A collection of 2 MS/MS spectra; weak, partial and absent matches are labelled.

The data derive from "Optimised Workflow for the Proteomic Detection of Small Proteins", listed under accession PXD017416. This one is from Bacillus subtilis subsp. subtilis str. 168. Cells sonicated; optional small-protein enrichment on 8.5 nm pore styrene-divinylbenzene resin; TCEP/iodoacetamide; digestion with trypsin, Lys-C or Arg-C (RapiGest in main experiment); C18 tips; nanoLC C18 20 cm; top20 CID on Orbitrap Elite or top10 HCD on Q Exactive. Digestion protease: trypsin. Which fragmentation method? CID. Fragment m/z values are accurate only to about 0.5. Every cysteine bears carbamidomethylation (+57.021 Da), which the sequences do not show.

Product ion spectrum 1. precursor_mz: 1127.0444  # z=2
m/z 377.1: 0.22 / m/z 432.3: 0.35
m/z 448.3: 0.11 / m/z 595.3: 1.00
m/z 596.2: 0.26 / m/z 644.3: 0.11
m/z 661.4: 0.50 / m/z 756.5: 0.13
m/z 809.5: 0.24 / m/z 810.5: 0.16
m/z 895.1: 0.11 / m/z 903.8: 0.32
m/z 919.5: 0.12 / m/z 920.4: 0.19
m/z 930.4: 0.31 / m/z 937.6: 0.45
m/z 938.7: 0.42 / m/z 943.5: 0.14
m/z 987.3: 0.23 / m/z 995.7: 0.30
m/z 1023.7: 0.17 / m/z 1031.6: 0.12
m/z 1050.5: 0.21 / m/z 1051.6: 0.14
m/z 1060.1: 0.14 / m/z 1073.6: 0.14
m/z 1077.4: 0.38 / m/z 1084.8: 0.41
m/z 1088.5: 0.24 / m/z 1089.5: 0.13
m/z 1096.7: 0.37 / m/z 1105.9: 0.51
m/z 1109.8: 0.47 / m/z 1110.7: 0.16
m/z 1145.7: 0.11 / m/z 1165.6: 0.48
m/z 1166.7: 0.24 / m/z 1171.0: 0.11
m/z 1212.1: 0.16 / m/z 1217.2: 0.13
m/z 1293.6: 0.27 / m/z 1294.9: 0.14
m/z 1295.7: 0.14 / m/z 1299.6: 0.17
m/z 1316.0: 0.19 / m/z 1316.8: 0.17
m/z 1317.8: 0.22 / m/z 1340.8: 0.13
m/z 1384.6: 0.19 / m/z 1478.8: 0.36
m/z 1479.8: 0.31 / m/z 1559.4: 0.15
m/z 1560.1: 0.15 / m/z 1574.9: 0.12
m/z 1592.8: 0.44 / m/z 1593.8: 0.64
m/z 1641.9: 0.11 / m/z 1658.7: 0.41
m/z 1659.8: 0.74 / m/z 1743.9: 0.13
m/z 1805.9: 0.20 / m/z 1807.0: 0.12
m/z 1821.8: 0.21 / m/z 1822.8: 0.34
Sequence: (carb)-GYLANVNGQQDIQDVYADVK, probability 0.75
Identified fragments:
595.3 → y5
661.4 → b6
1165.6 → y10
937.6 → y8
1592.8 → y14
1658.7 → b15
1077.4 → y19^2
1478.8 → y13
432.3 → y4
903.8 → y16^2
1479.8 → y13 13C
995.7 → y18^2
1293.6 → y11
596.2 → y5 13C
1166.7 → y10 13C
809.5 → y7
1088.5 → b10
377.1 → b3
1050.5 → y9
1821.8 → b16
1805.9 → y16
920.4 → y8-NH3
1299.6 → b12-NH3
810.5 → y7 13C
1051.6 → y9 13C
943.5 → b9-NH3
1089.5 → b10 13C
919.5 → y8-H2O
1807.0 → y16 13C
448.3 → b4
644.3 → b6-NH3
1641.9 → b15-NH3

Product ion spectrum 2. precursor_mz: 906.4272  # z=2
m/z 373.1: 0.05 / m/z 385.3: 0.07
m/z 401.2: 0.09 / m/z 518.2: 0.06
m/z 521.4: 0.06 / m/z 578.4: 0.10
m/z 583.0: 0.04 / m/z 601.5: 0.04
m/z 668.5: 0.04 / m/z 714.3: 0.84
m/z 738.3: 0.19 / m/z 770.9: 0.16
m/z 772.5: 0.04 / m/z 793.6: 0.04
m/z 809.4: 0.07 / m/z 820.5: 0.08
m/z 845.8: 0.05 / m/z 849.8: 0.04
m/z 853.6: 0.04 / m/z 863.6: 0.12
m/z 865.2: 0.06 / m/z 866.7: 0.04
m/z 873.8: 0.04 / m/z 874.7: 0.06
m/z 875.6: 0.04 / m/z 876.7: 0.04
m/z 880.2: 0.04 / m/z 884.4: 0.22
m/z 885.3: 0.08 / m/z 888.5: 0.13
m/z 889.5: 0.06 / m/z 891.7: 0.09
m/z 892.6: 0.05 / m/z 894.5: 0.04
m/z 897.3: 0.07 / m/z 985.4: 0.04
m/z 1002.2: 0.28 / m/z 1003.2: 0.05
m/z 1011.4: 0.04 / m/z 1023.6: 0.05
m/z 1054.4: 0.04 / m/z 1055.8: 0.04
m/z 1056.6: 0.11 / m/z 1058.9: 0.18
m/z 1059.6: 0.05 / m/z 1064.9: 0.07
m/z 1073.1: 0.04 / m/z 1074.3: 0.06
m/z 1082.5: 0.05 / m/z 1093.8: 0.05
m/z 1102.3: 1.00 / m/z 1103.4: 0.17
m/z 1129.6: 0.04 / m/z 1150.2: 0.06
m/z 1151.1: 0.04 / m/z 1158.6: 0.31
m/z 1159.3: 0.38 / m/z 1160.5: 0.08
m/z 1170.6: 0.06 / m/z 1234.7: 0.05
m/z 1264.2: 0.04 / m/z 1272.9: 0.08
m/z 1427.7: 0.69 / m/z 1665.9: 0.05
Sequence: (carb)-EVIPCFLTACGPNYK, probability 0.80
Identified fragments:
714.3 → y12^2
1427.7 → y12
884.4 → b7-H2O
738.3 → y6
770.9 → y13^2
1056.6 → b9-H2O
578.4 → y5
885.3 → b7-H2O 13C
820.5 → y14^2
809.4 → y7
385.3 → b3
521.4 → y4
1170.6 → y10
1234.7 → b10
1023.6 → y9
1665.9 → b14